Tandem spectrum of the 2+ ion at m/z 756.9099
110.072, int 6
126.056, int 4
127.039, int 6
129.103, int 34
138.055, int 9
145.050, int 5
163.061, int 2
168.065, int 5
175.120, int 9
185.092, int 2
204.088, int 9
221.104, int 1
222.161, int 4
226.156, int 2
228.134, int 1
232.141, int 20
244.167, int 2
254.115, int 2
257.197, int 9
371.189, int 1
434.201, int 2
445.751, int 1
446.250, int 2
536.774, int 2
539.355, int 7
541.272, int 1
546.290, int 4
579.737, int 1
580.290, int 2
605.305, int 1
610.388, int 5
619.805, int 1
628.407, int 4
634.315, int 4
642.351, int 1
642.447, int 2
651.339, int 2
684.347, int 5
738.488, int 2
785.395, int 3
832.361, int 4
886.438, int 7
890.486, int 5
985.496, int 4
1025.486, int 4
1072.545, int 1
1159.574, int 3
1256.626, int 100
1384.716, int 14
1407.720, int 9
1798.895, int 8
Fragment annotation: y1 +R = 175.120 | y2 +G = 232.141 | y4 +SD = 434.201 | y6 +HL = 684.347 | y7 +T = 785.395 | y8 +T = 886.438 | y9 +V = 985.496 | y10 +S = 1072.545 | y10++ = 536.774 | y11 +S = 1159.574 | y11++ = 580.290 | y12 +P = 1256.626 | y13 +K = 1384.716 | b2 +KK = 257.197 | y12-H2O++ = 619.805 | PS internal = 185.092 | KP internal = 226.156 | Imm-H = 110.072
Top hit: KKPSSVTTHLSDGR (prob. 99%)
Modifications: none; Theoretical neutral mass: 1511.8056 Da; Precursor error: -0.2 ppm; Measured neutral mass: 1511.805 Da; Residues whose order the peaks leave open: H9-L10, S11-D12

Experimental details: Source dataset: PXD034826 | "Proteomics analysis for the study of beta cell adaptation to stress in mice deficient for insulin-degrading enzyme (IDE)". Sample from Mus musculus. Sample conditions: strain: NOD; material: pancreatic islets. Digestion of the proteins employed trypsin. Spectra from timsTOF. Where isotope peaks gave a fragment's charge, it was converted to its singly charged m/z.